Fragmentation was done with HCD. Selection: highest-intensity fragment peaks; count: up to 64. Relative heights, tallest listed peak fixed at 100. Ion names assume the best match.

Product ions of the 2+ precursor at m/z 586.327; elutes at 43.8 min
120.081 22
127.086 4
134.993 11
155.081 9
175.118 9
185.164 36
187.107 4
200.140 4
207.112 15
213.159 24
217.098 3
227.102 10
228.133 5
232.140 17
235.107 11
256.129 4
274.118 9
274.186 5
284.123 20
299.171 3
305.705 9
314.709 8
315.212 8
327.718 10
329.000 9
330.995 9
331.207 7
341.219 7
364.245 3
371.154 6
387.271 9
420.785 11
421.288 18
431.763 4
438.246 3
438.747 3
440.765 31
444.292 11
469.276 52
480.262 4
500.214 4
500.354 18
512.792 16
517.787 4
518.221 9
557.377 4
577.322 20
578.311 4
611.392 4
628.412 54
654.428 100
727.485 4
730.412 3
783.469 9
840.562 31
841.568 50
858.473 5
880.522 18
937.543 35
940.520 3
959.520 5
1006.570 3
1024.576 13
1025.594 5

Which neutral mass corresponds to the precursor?
(m/z − 1.00728) × 2 = 1170.639 Da.

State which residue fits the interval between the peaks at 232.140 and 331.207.
The interval measures 99.067 and matches valine (V), residue mass 99.068.

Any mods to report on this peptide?
No, none.

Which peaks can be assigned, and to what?
- Imm-F, 120.081
- internal-GP-CO, 127.086
- internal-GP, 155.081
- y1, 175.118
- internal-LV-CO, 185.164
- a2, 207.112
- internal-LV, 213.159
- b2-H2O, 217.098
- internal-PE, 227.102
- y2, 232.140
- b2, 235.107
- b3-H2O, 274.118
- internal-GPE, 284.123
- y6^2, 327.718
- y3, 331.207
- internal-SGPE, 371.154
- y8-H2O^2, 431.763
- y8^2, 440.765
- y4, 444.292
- y9^2, 469.276
- b5-H2O, 500.214
- y10^2, 512.792
- b5, 518.221
- y5, 557.377
- precursor-H2O^2, 577.322
- y6, 654.428
- y7, 783.469
- y8, 880.522
- y9, 937.543
- y10-H2O, 1006.570
- y10, 1024.576

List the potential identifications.
FSGPEPILVGR - confident, 99%